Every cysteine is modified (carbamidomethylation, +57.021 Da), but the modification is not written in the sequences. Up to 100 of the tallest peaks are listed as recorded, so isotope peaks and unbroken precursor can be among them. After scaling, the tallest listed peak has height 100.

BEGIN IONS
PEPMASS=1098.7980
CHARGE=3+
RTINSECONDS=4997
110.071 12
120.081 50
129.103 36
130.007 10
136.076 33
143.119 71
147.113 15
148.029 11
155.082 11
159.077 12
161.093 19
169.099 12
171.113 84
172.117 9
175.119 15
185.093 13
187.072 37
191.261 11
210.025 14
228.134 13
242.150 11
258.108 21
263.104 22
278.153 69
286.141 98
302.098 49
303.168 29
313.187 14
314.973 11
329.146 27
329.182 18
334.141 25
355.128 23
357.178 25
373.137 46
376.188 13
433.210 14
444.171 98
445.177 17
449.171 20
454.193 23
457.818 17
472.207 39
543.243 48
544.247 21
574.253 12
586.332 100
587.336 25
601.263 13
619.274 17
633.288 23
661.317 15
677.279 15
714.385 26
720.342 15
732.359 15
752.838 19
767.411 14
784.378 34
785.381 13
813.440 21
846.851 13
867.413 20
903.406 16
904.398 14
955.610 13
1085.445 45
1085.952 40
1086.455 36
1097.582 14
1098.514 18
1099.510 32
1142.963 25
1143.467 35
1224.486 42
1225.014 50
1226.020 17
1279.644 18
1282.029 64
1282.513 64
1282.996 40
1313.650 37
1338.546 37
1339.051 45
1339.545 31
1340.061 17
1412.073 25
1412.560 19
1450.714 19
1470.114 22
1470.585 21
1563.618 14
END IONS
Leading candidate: VADADFLDYDSNYDSVSNSSFDFNRGDMK - 99%
Molecular formula: C141H200N36O54S
Bond coverage: 15 of 28
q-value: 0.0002
Taxon: Marchantia polymorpha
Peak labels: 120.081 [imm(F)] | 129.103 [y1-18] | 136.076 [imm(Y)] | 143.119 [a2] | 147.113 [y1] | 171.113 [b2] | 172.117 [b2 isotope] | 258.108 [internal-ADA] | 278.153 [y2] | 286.141 [b3] | 302.098 [internal-DAD] | 329.182 [a4] | 334.141 [internal-ADF] | 357.178 [b4] | 373.137 [internal-ADAD] | 376.188 [internal-DFL] | 449.171 [internal-DADF] | 454.193 [b5-18] | 472.207 [b5] | 601.263 [b6-18] | 619.274 [b6] | 720.342 [y6] | 732.359 [b7] | 752.838 [y13^2+] | 867.413 [y7] | 903.406 [y16^2+] | 1085.445 [y19^2+] | 1085.952 [y19^2+ isotope] | 1086.455 [y19^2+ 2nd isotope] | 1142.963 [y20^2+] | 1143.467 [y20^2+ isotope] | 1224.486 [y21^2+] | 1282.029 [y22^2+] | 1338.546 [y23^2+] | 1339.051 [y23^2+ isotope] | 1339.545 [y23^2+ 2nd isotope] | 1412.073 [y24^2+]

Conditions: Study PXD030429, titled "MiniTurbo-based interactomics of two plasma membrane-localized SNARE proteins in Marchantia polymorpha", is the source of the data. Organism: Marchantia polymorpha. The peptides come from proteins digested with trypsin. Instrument = Q Exactive; fragmentation = HCD.